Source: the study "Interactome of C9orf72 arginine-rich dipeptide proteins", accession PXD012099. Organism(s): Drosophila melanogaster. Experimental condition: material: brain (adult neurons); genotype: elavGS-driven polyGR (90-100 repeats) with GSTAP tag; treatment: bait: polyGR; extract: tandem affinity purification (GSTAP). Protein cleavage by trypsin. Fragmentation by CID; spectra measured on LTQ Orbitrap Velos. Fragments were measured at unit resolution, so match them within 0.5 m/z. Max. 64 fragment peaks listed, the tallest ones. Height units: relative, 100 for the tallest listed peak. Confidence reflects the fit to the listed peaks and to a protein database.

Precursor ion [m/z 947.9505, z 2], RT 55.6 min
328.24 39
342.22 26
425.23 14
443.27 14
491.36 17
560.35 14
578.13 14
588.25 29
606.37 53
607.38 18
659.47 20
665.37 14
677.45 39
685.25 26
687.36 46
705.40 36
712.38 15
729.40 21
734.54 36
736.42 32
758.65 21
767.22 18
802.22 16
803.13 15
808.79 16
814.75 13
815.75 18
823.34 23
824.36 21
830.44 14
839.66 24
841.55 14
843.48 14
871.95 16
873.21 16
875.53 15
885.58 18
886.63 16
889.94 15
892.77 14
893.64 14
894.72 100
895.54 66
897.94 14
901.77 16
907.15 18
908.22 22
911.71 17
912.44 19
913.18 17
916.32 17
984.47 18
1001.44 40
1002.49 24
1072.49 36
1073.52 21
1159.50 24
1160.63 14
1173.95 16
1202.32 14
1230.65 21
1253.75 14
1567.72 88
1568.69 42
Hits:
#1 (+57.02)-NKENQC(+57.02)GIASASSYPLV 20%
#2 NKE(+57.02)NQC(+57.02)GIASASSYPLV 15%
The peaks do not settle the modification site.
Neutral mass: 1893.886 Da
Peak identities for the first candidate:
- 328.24: y3 +PLV
- 491.36: y4 +Y
- 665.37: y6 +SS
- 736.42: y7 +A
- 823.34: y8 +S
- 894.72: y9 +A
- 1001.44: b8
- 1072.49: b9 +A
- 1159.50: b10 +S
- 1230.65: b11 +A
- 659.47: b12(2+) +S
- 1567.72: b14 +SY
- 560.35: y5-H2O
- 984.47: b8-NH3
- 895.54: y9 isotope
- 1002.49: b8 isotope
- 1073.52: b9 isotope
- 1160.63: b10 isotope
- 1568.69: b14 isotope